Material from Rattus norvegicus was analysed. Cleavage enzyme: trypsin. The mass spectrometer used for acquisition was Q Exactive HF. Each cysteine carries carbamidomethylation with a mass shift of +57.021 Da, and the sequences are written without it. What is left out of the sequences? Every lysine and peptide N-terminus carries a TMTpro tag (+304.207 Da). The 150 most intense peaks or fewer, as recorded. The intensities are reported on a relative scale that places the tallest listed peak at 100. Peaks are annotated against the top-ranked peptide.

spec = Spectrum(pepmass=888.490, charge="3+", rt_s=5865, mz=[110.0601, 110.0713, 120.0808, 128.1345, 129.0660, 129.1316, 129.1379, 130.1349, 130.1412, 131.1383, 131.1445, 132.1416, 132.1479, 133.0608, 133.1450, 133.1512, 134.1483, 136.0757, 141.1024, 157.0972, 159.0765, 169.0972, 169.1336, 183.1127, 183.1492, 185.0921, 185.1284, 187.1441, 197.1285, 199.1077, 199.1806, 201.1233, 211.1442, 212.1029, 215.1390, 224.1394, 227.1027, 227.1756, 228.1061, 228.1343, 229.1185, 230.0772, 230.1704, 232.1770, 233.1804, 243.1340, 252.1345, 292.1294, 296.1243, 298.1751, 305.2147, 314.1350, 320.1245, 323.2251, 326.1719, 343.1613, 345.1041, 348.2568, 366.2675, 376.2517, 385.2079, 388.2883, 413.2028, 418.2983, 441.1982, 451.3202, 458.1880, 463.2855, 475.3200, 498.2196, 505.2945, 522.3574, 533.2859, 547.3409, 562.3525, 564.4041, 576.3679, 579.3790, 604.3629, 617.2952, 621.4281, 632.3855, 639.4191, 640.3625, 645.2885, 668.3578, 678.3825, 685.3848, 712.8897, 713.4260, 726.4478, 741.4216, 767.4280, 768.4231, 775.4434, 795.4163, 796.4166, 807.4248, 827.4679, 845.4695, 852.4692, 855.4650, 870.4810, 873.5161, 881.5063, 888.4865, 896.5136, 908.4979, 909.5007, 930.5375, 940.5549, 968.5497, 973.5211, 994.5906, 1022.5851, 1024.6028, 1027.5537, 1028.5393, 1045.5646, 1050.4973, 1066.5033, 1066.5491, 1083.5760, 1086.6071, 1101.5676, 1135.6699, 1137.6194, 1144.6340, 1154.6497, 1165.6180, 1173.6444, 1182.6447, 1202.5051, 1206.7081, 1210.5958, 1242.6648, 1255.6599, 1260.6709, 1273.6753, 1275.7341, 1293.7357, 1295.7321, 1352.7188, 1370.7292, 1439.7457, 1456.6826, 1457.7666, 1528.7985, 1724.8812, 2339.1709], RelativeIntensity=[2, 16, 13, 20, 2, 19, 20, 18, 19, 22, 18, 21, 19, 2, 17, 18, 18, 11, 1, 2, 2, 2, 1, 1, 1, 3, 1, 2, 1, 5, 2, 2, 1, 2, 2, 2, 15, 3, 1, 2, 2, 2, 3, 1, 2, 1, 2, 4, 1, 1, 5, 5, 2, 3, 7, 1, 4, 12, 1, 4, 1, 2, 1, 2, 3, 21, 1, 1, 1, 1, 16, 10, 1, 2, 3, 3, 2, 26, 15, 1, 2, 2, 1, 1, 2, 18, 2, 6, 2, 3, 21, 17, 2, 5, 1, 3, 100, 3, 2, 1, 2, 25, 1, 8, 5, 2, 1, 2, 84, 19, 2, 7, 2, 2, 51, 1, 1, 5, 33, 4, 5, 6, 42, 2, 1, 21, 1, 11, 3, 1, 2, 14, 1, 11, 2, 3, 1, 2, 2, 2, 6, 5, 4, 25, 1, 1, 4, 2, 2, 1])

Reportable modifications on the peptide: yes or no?
Yes. Reportable: deamidation on N13.

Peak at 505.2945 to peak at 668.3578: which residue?
A residue mass of 163.0633, that of tyrosine (Y), matches the observed gap of 163.0633.

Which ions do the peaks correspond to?
451.3202 y1 | 522.3574 y2 | 579.3790 y3 | 726.4478 y4 | 873.5161 y5 | 930.5375 y6 | 1045.5646 y7 | 1144.6340 y8 | 1273.6753 y9 | 1370.7292 y10 | 1457.7666 y11 | 1528.7985 y12 | 376.2517 b1 | 505.2945 b2 | 668.3578 b3 | 796.4166 b4 | 909.5007 b5 | 1022.5851 b6 | 1135.6699 b7 | 1206.7081 b8 | 1293.7357 b9 | 562.3525 y3-NH3 | 1028.5393 y7-NH3 | 1255.6599 y9-H2O | 1352.7188 y10-H2O | 1439.7457 y11-H2O | 1275.7341 b9-H2O | 348.2568 a1 | 640.3625 a3 | 768.4231 a4 | 881.5063 a5 | 994.5906 a6 | 888.4865 precursor³⁺ | 129.0660 internal-GA | 157.0972 internal-SP-CO | 159.0765 internal-AS | 185.0921 internal-SP | 185.1284 internal-LA | 199.1077 internal-PE-CO | 199.1806 internal-IL-CO | 201.1233 internal-EV-CO | 227.1027 internal-PE | 227.1756 internal-IL | 229.1185 internal-EV | 292.1294 internal-YQ | 296.1243 internal-SPE-H2O | 314.1350 internal-SPE | 320.1245 internal-N(deam)GF | 326.1719 internal-PEV | 413.2028 internal-SPEV | 441.1982 internal-PEVN(deam) | 498.2196 internal-PEVN(deam)G | 645.2885 internal-PEVN(deam)GF | 120.0808 Imm-F | 136.0757 Imm-Y | 305.2147 whole tag | 128.1345 tag reporter | 129.1316 tag reporter | 129.1379 tag reporter | 130.1349 tag reporter | 130.1412 tag reporter | 131.1383 tag reporter | 131.1445 tag reporter | 132.1416 tag reporter | 132.1479 tag reporter | 133.1450 tag reporter | 133.1512 tag reporter | 134.1483 tag reporter | 228.1061 internal-PE iso1

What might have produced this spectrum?
1. AEYQILLASPEVN(deam)GFFGAK | 0.99

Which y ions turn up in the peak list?
y1, y2, y3, y4, y5, y6, y7, y8, y9, y10, y11 and y12.